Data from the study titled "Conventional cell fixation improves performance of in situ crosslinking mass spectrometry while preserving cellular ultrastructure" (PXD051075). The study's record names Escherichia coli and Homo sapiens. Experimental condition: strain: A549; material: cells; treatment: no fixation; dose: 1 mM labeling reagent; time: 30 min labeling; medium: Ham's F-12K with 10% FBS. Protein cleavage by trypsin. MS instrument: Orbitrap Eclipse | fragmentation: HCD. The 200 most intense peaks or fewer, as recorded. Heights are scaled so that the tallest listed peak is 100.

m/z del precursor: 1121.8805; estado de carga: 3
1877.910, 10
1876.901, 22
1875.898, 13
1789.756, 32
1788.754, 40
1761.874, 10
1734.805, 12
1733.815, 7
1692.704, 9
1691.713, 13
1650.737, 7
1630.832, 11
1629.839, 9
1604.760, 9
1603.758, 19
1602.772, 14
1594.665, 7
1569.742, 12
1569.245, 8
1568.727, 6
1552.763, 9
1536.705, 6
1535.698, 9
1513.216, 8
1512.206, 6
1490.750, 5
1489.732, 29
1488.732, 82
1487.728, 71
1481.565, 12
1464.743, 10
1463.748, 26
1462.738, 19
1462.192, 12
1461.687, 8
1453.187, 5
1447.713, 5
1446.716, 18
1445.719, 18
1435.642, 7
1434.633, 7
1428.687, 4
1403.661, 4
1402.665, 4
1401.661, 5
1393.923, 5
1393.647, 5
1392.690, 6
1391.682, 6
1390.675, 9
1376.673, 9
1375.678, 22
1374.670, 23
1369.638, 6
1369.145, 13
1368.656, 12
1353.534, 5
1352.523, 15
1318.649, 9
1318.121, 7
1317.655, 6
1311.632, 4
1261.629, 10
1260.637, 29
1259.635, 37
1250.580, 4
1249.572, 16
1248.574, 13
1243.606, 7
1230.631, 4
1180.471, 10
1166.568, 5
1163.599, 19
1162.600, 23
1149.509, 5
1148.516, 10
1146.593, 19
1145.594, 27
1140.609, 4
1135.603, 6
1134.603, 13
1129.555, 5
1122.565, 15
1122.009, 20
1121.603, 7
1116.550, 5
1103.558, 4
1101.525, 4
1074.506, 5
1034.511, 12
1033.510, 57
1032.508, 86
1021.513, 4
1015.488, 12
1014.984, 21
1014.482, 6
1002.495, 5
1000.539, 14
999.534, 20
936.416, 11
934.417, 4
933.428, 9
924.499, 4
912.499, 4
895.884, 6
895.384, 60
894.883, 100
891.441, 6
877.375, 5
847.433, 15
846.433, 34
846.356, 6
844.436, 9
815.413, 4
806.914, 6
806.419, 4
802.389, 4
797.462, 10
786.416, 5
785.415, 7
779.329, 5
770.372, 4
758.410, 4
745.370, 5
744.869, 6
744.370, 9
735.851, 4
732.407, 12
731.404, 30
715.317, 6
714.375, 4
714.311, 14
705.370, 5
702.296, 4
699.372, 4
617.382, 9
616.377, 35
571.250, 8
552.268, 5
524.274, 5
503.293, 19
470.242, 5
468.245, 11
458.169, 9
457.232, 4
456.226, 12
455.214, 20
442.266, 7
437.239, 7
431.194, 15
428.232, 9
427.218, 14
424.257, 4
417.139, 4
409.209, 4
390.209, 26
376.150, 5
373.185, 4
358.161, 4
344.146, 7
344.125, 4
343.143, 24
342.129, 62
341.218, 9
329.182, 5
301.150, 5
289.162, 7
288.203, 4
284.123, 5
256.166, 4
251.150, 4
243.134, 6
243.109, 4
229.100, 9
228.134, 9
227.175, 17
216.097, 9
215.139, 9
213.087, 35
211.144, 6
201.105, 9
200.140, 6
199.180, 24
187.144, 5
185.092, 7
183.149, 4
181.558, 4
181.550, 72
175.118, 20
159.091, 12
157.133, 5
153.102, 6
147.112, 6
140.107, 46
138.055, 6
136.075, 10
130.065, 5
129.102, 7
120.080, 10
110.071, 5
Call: LLNTWTNRYPDAK[+57.0215]MDPMNIWDDIITNR
Certainty: 90%
Theoretical neutral mass: 3362.6176 Da; Mass error: +0.6 ppm; Explained intensity: 44%; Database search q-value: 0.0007; From protein: DNA-dependent protein kinase catalytic subunit (PRKDC, P78527); Residues: 3160-3186; Taxon: Homo sapiens; Precursor neutral mass: 3362.620 Da
Peaks accounted for:
1032.508 → y8+
1488.732 → y12+ isotope
1487.728 → y12+
1033.510 → y8+ isotope
616.377 → y5+
846.433 → y7+
731.404 → y6+
1489.732 → y12+ 2nd isotope
1145.594 → y9+
390.209 → y3+
343.143 → internal-PMN
199.180 → a2+
1374.670 → b11+
1162.600 → b9+
1375.678 → b11+ isotope
1876.901 → b15+
999.534 → b8+
175.118 → y1+
1146.593 → y9+ isotope
1163.599 → b9+ isotope
503.293 → y4+
1445.719 → b12+
1446.716 → b12+ isotope
227.175 → b2+
847.433 → y7+ isotope
1000.539 → b8+ isotope
1602.772 → y13+
1134.603 → a9+
732.407 → y6+ isotope
1462.192 → y23++ isotope
1034.511 → y8+ 2nd isotope
159.091 → Imm-W
456.226 → internal-PMNI
1368.656 → y22++
1630.832 → b13+
1877.910 → b15+ isotope
136.075 → Imm-Y
1761.874 → b14+
617.382 → y5+ isotope
341.218 → b3+
1376.673 → b11+ 2nd isotope
1390.675 → y11+
458.169 → internal-DPMN
744.370 → y12++
1461.687 → y23++
344.146 → internal-DDI
289.162 → y2+
442.266 → b4+
1318.121 → y21++
744.869 → y12++ isotope
1512.206 → y24++
1135.603 → a9+ isotope
806.914 → b13-H2O++
1392.690 → y11+ 2nd isotope
1391.682 → y11+ isotope
329.182 → internal-LNT
284.123 → internal-PDA
1166.568 → b19++
1447.713 → b12+ 2nd isotope
745.370 → y12++ 2nd isotope
376.150 → internal-YPD
424.257 → b4-H2O+
714.375 → y6-NH3+
735.851 → y12-NH3++
1428.687 → b12-NH3+
373.185 → y3-NH3+
457.232 → internal-DDII
1101.525 → y18++
417.139 → internal-WDD
344.125 → internal-MDP